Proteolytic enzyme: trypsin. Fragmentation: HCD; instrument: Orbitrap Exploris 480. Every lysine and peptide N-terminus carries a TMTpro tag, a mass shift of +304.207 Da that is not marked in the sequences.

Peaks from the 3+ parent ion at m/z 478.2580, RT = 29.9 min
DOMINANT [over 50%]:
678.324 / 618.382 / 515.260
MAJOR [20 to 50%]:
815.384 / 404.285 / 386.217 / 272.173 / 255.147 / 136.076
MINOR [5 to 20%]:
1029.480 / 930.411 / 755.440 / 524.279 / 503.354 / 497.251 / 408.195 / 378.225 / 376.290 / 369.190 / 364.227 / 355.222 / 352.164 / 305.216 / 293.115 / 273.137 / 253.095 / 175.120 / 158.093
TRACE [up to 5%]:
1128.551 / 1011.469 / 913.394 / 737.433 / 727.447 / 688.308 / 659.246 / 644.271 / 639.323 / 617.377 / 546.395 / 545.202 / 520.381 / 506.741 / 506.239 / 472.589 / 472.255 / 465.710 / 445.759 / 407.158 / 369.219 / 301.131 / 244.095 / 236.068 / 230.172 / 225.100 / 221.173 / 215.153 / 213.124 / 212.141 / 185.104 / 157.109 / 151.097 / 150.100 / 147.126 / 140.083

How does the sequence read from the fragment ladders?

Precursor: m/z 478.2580; charge: 3+; neutral mass: 1431.752 Da.

y ladder as read from the C-terminus, with water plus a proton (19.018) as the base:
y1 175.120: +156.102 = R
y2 272.173: +97.053 = P
y3 386.217: +114.044 = N
y4 515.260: +129.043 = E
y5 678.324: +163.064 = Y
y6 815.384: +137.060 = H
y7 930.411: +115.027 = D
y8 1029.480: +99.069 = V
Last y ion to whole peptide (MH+): 403.28 = V with the terminal +304.21

Beginning at a proton (1.007), read the b ions from the N-terminus:
b1 404.285: +403.278 = V with the terminal +304.21
b2 503.354: +99.069 = V
b3 618.382: +115.028 = D
b4 755.440: +137.058 = H

Spectrum assigned to VVDHYENPR (calc. 1431.743 Da).

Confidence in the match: near certain, 99%
Assignments:
136.076,Y immonium
157.109,y1-H2O
158.093,y1-NH3
175.120,y1
225.100,int(DH-CO)
244.095,int(EN)
253.095,int(DH)
255.147,y2-NH3
272.173,y2
273.137,int(HY-CO)
293.115,int(YE)
301.131,int(HY)
305.216,intact tag
352.164,int(VDH)
369.190,y3-NH3
369.219,b4-H2O^2
376.290,a1
378.225,b4^2
386.217,y3
404.285,b1
407.158,int(YEN)
408.195,y6^2
465.710,y7^2
472.255,prec-H2O^3
472.589,prec-H2O^3 13C
497.251,y4-H2O
503.354,b2
506.239,y8-H2O^2
506.741,y8-H2O^2 13C
515.260,y4
524.279,b6^2
545.202,int(DHYE)
618.382,b3
678.324,y5
727.447,a4
737.433,b4-H2O
755.440,b4
815.384,y6
930.411,y7
1011.469,y8-H2O
1029.480,y8